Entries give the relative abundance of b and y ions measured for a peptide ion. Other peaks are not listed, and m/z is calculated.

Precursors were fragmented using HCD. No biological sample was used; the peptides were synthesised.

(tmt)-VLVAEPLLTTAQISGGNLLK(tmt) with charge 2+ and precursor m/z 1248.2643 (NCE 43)
picco 329.239: 89 <b1>
picco 376.276: 39 <y1>
picco 442.323: 100 <b2>
picco 489.360: 17 <y2>
picco 541.391: 71 <b3>
picco 602.444: 8 <y3>
picco 612.428: 47 <b4>
picco 716.487: 3 <y4>
picco 741.471: 38 <b5>
picco 773.508: 4 <y5>
picco 830.530: 7 <y6>
picco 838.524: 6 <b6>
picco 917.562: 12 <y7>
picco 951.608: 8 <b7>
picco 1030.646: 4 <y8>
picco 1064.692: 3 <b8>
picco 1158.704: 2 <y9>
picco 1229.741: 2 <y10>
picco 1330.789: 1 <y11>
picco 1431.837: 1 <y12>

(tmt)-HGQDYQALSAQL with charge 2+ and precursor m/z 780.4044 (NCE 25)
picco 260.160: 30 <y2>
picco 331.198: 10 <y3>
picco 367.229: 5 <b1>
picco 418.230: 10 <y4>
picco 479.733: 32 <b6++>
picco 515.251: 100 <b7++>
picco 531.314: 4 <y5>
picco 571.793: 42 <b8++>
picco 615.309: 22 <b9++>
picco 650.828: 6 <b10++>
picco 667.336: 8 <b4>
picco 714.857: 22 <b11++>
picco 830.399: 4 <b5>
picco 958.458: 16 <b6>
picco 1029.495: 20 <b7>
picco 1142.579: 30 <b8>
picco 1229.611: 11 <b9>
picco 1300.648: 16 <b10>

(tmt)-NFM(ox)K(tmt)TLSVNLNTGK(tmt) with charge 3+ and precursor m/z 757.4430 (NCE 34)
picco 344.213: 62 <b1>
picco 376.276: 50 <y1>
picco 433.297: 62 <y2>
picco 491.282: 12 <b2>
picco 534.345: 75 <y3>
picco 548.815: 25 <b5++>
picco 605.357: 38 <b6++>
picco 648.388: 100 <y4>
picco 648.873: 50 <b7++>
picco 698.407: 25 <b8++>
picco 755.429: 62 <b9++>
picco 761.472: 50 <y5>
picco 811.971: 25 <b10++>
picco 817.006: 12 <y11++>
picco 868.992: 12 <b11++>
picco 875.515: 62 <y6>
picco 974.583: 12 <y7>
picco 1061.615: 25 <y8>

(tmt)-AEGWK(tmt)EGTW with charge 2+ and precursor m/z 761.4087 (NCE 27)
picco 205.097: 3 <y1>
picco 301.207: 28 <b1>
picco 306.145: 3 <y2>
picco 430.250: 46 <b2>
picco 487.271: 14 <b3>
picco 515.808: 30 <b5++>
picco 580.329: 88 <b6++>
picco 608.840: 28 <b7++>
picco 659.364: 100 <b8++>
picco 673.351: 18 <b4>
picco 849.467: 20 <y5>
picco 1035.546: 11 <y6>
picco 1092.568: 43 <y7>
picco 1159.651: 3 <b6>
picco 1216.673: 2 <b7>
picco 1221.610: 25 <y8>

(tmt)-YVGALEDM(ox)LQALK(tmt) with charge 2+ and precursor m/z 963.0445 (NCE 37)
picco 376.276: 78 <y1>
picco 393.234: 100 <b1>
picco 489.360: 42 <y2>
picco 492.302: 51 <b2>
picco 549.323: 35 <b3>
picco 560.397: 43 <y3>
picco 620.361: 55 <b4>
picco 688.456: 23 <y4>
picco 733.445: 35 <b5>
picco 801.540: 15 <y5>
picco 862.487: 25 <b6>
picco 948.575: 5 <y6>
picco 977.514: 55 <b7>
picco 1063.602: 3 <y7>
picco 1124.550: 5 <b8>
picco 1192.645: 3 <y8>
picco 1237.634: 3 <b9>
picco 1365.692: 3 <b10>
picco 1433.787: 2 <y11>
picco 1436.729: 2 <b11>

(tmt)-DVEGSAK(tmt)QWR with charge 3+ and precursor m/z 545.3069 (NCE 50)
picco 175.119: 63 <y1>
picco 345.197: 100 <b1>
picco 361.198: 15 <y2>
picco 444.266: 40 <b2>
picco 489.257: 8 <y3>
picco 531.306: 3 <y7++>
picco 573.308: 31 <b3>
picco 595.828: 2 <y8++>
picco 630.330: 27 <b4>
picco 637.361: 2 <b8++>
picco 645.362: 3 <y9++>
picco 717.362: 27 <b5>
picco 730.401: 2 <b9++>
picco 788.399: 11 <b6>
picco 846.515: 1 <y4>
picco 917.552: 1 <y5>
picco 1061.605: 4 <y7>
picco 1190.648: 2 <y8>

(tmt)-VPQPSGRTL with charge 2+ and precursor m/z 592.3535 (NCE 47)
picco 132.102: 4 <y1>
picco 233.150: 14 <y2>
picco 329.239: 100 <b1>
picco 389.251: 4 <y3>
picco 426.291: 6 <b2>
picco 446.272: 5 <y4>
picco 476.282: 2 <b7++>
picco 533.304: 5 <y5>
picco 554.350: 28 <b3>
picco 630.357: 31 <y6>
picco 738.435: 1 <b5>
picco 758.416: 3 <y7>
picco 795.456: 2 <b6>
picco 855.468: 38 <y8>

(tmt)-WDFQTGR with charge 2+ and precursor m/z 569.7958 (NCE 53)
picco 175.119: 52 <y1>
picco 231.127: 11 <y4++>
picco 232.140: 17 <y2>
picco 333.188: 10 <y3>
picco 362.175: 2 <y6++>
picco 416.250: 16 <b1>
picco 461.247: 3 <y4>
picco 531.276: 100 <b2>
picco 608.315: 15 <y5>
picco 678.345: 5 <b3>
picco 723.342: 2 <y6>
picco 806.403: 1 <b4>

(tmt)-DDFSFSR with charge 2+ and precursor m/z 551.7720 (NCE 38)
picco 175.119: 80 <y1>
picco 262.151: 12 <y2>
picco 345.197: 31 <b1>
picco 409.219: 8 <y3>
picco 460.224: 100 <b2>
picco 496.251: 10 <y4>
picco 607.292: 37 <b3>
picco 643.320: 99 <y5>
picco 694.325: 83 <b4>
picco 758.347: 43 <y6>
picco 841.393: 26 <b5>
picco 928.425: 17 <b6>

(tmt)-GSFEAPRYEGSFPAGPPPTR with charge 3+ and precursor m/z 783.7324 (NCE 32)
picco 175.119: 37 <y1>
picco 374.224: 10 <b2>
picco 396.722: 24 <y8++>
picco 470.272: 6 <y4>
picco 487.766: 35 <b7++>
picco 521.292: 8 <b3>
picco 567.325: 24 <y5>
picco 624.346: 25 <y6>
picco 633.819: 46 <b9++>
picco 650.335: 74 <b4>
picco 695.383: 11 <y7>
picco 705.846: 16 <b11++>
picco 721.372: 46 <b5>
picco 766.386: 11 <y14++>
picco 779.380: 60 <b12++>
picco 792.436: 60 <y8>
picco 814.913: 13 <y15++>
picco 827.907: 11 <b13++>
picco 850.431: 100 <y16++>
picco 863.425: 21 <b14++>
picco 891.936: 90 <b15++>
picco 939.505: 8 <y9>
picco 940.462: 17 <b16++>
picco 1026.537: 7 <y10>
picco 1083.558: 30 <y11>
picco 1088.039: 20 <b19++>
picco 1212.601: 9 <y12>
picco 1375.664: 8 <y13>

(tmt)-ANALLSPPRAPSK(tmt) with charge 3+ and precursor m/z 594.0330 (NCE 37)
picco 280.684: 10 <y3++>
picco 301.207: 31 <b1>
picco 376.276: 47 <y1>
picco 394.253: 3 <y5++>
picco 415.250: 30 <b2>
picco 442.779: 8 <y6++>
picco 463.308: 15 <y2>
picco 486.287: 65 <b3>
picco 491.306: 45 <y7++>
picco 534.822: 18 <y8++>
picco 560.361: 90 <y3>
picco 575.351: 48 <b9++>
picco 591.364: 21 <y9++>
picco 599.371: 100 <b4>
picco 610.869: 11 <b10++>
picco 631.398: 64 <y4>
picco 647.906: 22 <y10++>
picco 683.424: 35 <y11++>
picco 702.912: 4 <b12++>
picco 712.456: 70 <b5>
picco 740.446: 62 <y12++>
picco 799.488: 99 <b6>
picco 981.604: 27 <y7>
picco 993.593: 10 <b8>
picco 1068.636: 20 <y8>
picco 1181.720: 13 <y9>

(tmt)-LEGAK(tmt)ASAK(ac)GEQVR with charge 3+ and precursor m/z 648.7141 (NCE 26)
picco 175.119: 95 <y1>
picco 274.187: 13 <y2>
picco 343.254: 48 <b1>
picco 402.246: 71 <y3>
picco 472.297: 56 <b2>
picco 479.310: 40 <b5++>
picco 514.829: 53 <b6++>
picco 558.345: 45 <b7++>
picco 588.310: 23 <y5>
picco 593.863: 53 <b8++>
picco 600.355: 9 <b4>
picco 672.893: 14 <y10++>
picco 678.916: 66 <b9++>
picco 707.427: 25 <b10++>
picco 708.412: 18 <y11++>
picco 736.923: 84 <y12++>
picco 758.416: 23 <y6>
picco 771.948: 100 <b11++>
picco 801.444: 53 <y13++>
picco 829.453: 13 <y7>
picco 835.978: 59 <b12++>
picco 885.512: 58 <b13++>
picco 916.485: 14 <y8>
picco 987.522: 18 <y9>

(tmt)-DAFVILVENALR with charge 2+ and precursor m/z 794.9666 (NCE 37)
picco 175.119: 67 <y1>
picco 288.203: 8 <y2>
picco 345.197: 75 <b1>
picco 359.240: 8 <y3>
picco 416.234: 54 <b2>
picco 473.283: 50 <y4>
picco 563.303: 79 <b3>
picco 602.326: 12 <y5>
picco 662.371: 96 <b4>
picco 701.394: 21 <y6>
picco 775.455: 100 <b5>
picco 814.478: 38 <y7>
picco 888.539: 71 <b6>
picco 927.562: 50 <y8>
picco 987.608: 25 <b7>
picco 1026.631: 33 <y9>
picco 1116.650: 17 <b8>
picco 1173.699: 29 <y10>
picco 1230.693: 8 <b9>
picco 1244.736: 50 <y11>
picco 1301.730: 8 <b10>

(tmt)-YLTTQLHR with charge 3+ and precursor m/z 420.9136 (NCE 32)
picco 156.593: 7 <y2++>
picco 175.119: 86 <y1>
picco 213.135: 5 <y3++>
picco 277.164: 2 <y4++>
picco 312.178: 48 <y2>
picco 327.688: 4 <y5++>
picco 393.234: 100 <b1>
picco 425.262: 74 <y3>
picco 506.318: 92 <b2>
picco 553.320: 53 <y4>
picco 607.365: 48 <b3>
picco 654.368: 31 <y5>
picco 708.413: 18 <b4>
picco 755.416: 6 <y6>
picco 836.472: 9 <b5>
picco 949.556: 2 <b6>